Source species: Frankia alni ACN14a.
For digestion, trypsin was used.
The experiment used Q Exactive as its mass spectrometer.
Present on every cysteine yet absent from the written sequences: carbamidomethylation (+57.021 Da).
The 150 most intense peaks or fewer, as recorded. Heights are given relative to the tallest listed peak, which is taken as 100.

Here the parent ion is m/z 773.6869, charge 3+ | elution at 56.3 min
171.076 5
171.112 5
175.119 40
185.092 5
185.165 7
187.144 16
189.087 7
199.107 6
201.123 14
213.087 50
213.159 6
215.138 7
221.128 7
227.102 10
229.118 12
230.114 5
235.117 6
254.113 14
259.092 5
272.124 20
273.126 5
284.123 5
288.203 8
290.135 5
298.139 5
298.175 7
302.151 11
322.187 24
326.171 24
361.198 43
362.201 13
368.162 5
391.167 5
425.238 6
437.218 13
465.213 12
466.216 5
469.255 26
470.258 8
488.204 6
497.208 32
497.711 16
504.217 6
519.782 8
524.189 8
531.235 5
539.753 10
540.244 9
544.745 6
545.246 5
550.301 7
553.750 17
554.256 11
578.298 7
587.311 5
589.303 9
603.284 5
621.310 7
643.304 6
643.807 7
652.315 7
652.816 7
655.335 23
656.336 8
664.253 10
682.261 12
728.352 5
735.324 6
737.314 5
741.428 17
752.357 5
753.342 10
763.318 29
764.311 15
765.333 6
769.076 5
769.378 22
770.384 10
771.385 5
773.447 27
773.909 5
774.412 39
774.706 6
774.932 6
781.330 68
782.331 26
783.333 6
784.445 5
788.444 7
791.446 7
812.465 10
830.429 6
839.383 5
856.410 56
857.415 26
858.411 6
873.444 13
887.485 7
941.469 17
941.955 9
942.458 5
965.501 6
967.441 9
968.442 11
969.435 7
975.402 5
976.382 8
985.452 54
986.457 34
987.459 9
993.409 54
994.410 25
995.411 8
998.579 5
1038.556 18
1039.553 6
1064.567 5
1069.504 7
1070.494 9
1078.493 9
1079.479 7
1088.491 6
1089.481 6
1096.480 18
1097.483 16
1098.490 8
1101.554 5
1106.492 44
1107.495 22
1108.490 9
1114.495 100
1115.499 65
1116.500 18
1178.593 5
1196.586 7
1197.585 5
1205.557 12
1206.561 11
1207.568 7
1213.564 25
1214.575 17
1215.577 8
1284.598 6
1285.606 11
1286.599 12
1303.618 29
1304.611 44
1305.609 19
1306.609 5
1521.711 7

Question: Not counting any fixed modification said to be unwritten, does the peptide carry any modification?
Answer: No.

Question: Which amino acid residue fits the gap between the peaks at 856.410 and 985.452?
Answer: Subtraction gives 129.042, which matches the residue mass of glutamate (E) (129.043).

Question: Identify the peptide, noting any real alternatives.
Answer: CPEHGTVPDLVEESNWFFR
Confidence: 99%

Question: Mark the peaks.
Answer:
y1+	175.119
internal PD-CO	185.092
internal LV-CO	185.165
internal PE-CO	199.107
internal TV	201.123
internal PD	213.087
internal LV	213.159
internal PE	227.102
internal DL	229.118
internal EE	259.092
internal TVP	298.175
y2+	322.187
internal PDL	326.171
b7++	391.167
internal VPDL	425.238
y3+	469.255
y3+ isotope	470.258
b9-H2O++	488.204
b9++	497.208
b9++ isotope	497.711
b4+	524.189
b10-H2O++	544.745
b10-H2O++ isotope	545.246
b10++	553.750
b10++ isotope	554.256
b11++	603.284
y4+	655.335
y4+ isotope	656.336
b6-H2O+	664.253
b6+	682.261
y5-NH3+	752.357
b7-H2O+	763.318
y5+	769.378
y5+ isotope	770.384
y5+ 2nd isotope	771.385
b7+	781.330
b7+ isotope	782.331
b7+ 2nd isotope	783.333
y6-NH3+	839.383
y6+	856.410
y6+ isotope	857.415
y6+ 2nd isotope	858.411
y7-H2O+	967.441
y7-H2O+ isotope	968.442
b9-H2O+	975.402
y7+	985.452
y7+ isotope	986.457
y7+ 2nd isotope	987.459
b9+	993.409
b9+ isotope	994.410
b9+ 2nd isotope	995.411
a10+	1078.493
b10-H2O+	1088.491
y8-H2O+	1096.480
y8-H2O+ isotope	1097.483
y8-H2O+ 2nd isotope	1098.490
b10+	1106.492
b10+ isotope	1107.495
b10+ 2nd isotope	1108.490
y8+	1114.495
y8+ isotope	1115.499
y8+ 2nd isotope	1116.500
b11+	1205.557
b11+ isotope	1206.561
b11+ 2nd isotope	1207.568
y9+	1213.564
y9+ isotope	1214.575
y9+ 2nd isotope	1215.577
y12-NH3+	1521.711